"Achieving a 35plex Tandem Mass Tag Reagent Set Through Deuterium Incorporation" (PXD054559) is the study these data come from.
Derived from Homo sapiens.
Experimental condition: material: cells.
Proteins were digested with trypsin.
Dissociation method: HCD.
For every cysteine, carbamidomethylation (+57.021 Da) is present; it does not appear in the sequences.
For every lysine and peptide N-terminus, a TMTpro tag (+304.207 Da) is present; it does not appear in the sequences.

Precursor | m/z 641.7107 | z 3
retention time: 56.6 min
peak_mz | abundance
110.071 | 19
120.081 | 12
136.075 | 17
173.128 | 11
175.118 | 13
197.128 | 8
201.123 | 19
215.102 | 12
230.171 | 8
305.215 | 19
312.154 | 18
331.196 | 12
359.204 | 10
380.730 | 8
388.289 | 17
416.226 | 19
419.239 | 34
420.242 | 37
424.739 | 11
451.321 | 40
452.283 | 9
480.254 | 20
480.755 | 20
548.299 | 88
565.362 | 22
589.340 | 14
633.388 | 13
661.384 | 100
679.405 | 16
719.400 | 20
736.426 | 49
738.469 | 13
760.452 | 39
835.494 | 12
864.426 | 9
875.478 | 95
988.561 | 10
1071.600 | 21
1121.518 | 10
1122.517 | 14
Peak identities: 110.07 [immonium H], 120.08 [immonium F], 305.22 [intact tag], 359.20 [b3++], 416.23 [b4++], 451.32 [y1+], 452.28 [b1+], 480.25 [b5++], 480.76 [b5++ M+1], 589.34 [b2+], 736.43 [y10++], 738.47 [y4+]
Possible sequences: {"FHQNQLLSSLK": "fairly confident, 90%"}
Explained intensity: 26%; Protein: mRNA decay activator protein ZFP36L1 (ZFP36L1, Q07352); Position in protein: 62-72; Organism: Homo sapiens; Precursor neutral mass: 1922.110 Da